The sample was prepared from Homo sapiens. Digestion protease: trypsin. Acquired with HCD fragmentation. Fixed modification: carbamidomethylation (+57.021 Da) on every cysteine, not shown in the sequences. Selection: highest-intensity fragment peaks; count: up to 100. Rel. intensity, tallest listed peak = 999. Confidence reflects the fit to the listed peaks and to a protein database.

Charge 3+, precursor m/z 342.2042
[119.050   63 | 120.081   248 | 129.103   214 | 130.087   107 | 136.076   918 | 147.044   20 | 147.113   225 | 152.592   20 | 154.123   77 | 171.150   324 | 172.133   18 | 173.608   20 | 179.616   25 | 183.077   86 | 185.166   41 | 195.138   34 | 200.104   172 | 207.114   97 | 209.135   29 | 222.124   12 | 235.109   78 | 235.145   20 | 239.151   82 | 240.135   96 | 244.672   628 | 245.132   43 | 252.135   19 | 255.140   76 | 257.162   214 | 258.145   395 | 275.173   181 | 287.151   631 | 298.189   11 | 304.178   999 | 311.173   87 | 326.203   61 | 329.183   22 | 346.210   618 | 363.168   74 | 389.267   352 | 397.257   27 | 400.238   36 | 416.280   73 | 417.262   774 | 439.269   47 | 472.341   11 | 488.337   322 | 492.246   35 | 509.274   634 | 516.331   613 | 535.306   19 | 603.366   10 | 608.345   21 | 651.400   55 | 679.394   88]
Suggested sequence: FRIVYAQK (0.99)
Elemental formula: C49H77N13O11 | Monoisotopic mass: 1023.5866 Da | Source protein: RUN domain-containing protein 3A (RUNDC3A, Q59EK9)
Peaks accounted for: 120.081 is imm(F); 129.103 is y1-H2O; 130.087 is y1-NH3; 136.076 is imm(Y); 147.113 is y1; 152.592 is b2++; 173.608 is y3++; 200.104 is int. AQ; 207.114 is int. YA-CO; 209.135 is b3++; 235.109 is int. YA; 255.140 is y4++; 257.162 is y2-H2O; 258.145 is y2-NH3; 275.173 is y2; 287.151 is b2-NH3; 304.178 is b2; 329.183 is y3-NH3; 346.210 is y3; 363.168 is int. YAQ; 389.267 is a3; 400.238 is b3-NH3; 417.262 is b3; 439.269 is y7++; 488.337 is a4; 492.246 is y4-NH3; 509.274 is y4; 516.331 is b4; 608.345 is y5; 651.400 is a5; 679.394 is b5